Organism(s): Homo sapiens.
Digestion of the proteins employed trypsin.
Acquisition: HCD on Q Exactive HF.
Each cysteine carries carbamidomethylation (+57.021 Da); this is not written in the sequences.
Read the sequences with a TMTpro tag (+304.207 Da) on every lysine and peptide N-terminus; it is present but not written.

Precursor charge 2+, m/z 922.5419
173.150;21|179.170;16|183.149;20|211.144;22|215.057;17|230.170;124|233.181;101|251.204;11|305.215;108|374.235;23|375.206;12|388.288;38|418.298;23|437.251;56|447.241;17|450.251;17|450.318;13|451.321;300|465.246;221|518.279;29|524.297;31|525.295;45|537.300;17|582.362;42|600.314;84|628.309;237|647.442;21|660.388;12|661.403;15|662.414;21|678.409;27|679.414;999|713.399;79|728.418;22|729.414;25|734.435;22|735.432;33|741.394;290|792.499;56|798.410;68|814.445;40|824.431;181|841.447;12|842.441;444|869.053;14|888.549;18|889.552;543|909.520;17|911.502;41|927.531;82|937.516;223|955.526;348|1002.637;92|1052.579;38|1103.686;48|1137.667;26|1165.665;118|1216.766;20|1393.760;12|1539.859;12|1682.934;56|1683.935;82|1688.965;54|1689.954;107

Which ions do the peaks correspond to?
y1 +K = 451.321, y2 +M = 582.362, y3 +P = 679.414, y4 +L = 792.499, y5 +P = 889.552, y6 +L = 1002.637, y7 +T = 1103.686, y8 +L = 1216.766, b1 +C = 465.246, b2 +Y = 628.309, b3 +L = 741.394, b4 +T = 842.441, b5 +L = 955.526, b6 +P = 1052.579, b7 +L = 1165.665, b9 +PM = 1393.760, y3-H2O = 661.403, b4-H2O = 824.431, b5-H2O = 937.516, a1 = 437.251, a2 = 600.314, a3 = 713.399, a4 = 814.445, a5 = 927.531, a7 = 1137.667, int. LP-CO = 183.149, int. LP = 211.144, intact tag = 305.215

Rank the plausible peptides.
CYLTLPLPMK
Confidence: near certain, 99%

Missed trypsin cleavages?
The peptide contains none.

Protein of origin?
Ubiquitin carboxyl-terminal hydrolase 15 (USP15, Q9Y4E8), residues 462 to 471.

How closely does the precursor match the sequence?
From the calculated m/z, 922.5371, an error of +5.2 ppm follows.